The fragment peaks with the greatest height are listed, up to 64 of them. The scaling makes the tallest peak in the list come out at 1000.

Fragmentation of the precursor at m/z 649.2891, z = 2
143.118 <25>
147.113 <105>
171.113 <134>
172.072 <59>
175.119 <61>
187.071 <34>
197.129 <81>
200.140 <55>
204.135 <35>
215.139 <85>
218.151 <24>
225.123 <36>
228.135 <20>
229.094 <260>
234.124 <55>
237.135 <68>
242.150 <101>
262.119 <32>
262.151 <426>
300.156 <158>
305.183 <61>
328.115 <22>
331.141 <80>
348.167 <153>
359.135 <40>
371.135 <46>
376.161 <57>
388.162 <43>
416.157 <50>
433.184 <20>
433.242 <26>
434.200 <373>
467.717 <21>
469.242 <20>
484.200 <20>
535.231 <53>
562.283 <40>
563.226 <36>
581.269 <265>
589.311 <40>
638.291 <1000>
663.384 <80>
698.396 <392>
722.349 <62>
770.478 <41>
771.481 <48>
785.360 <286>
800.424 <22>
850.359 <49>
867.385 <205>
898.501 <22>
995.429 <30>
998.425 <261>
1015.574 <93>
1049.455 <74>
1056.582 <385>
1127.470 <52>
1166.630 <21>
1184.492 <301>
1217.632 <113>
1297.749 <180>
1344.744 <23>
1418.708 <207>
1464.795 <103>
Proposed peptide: LGEMW[Dioxidation]SEQSAK
Match confidence: 90%
Molecular formula: C54H84N14O21S
Precursor mass error: -1.5 ppm
Matched intensity: 25%
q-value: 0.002
Organism: Mus musculus
Measured neutral mass: 1296.564 Da
Order taken from the database: W5-S6
Peak identities:
434.200 → y7(2+)
1184.492 → y10
998.425 → y8
867.385 → y7
300.156 → b3
171.113 → b2
147.113 → y1
305.183 → y3
200.140 → y2-H2O
1127.470 → y9
850.359 → y7-NH3
562.283 → y5
433.242 → y4
143.118 → a2
218.151 → y2

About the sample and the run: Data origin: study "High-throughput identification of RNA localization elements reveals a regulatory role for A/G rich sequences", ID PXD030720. The sample was sourced from Mus musculus. Desthiobiotinylated in vitro transcribed RNA probes on streptavidin beads incubated with differentiated CAD or N2a cell lysate; eluates TCA-precipitated, microwave-assisted trypsin digestion; nanoAcquity UPLC with Q Exactive, HCD; MaxQuant label-free. Conditions of this sample: material: RNA pull-down eluate from differentiated neuronal cell lysate; extract: desthiobiotinylated RNA affinity purification. Digestion protease: trypsin. Run on Q Exactive HF. Fragment m/z values are singly charged equivalents where a charge could be assigned, and as recorded otherwise.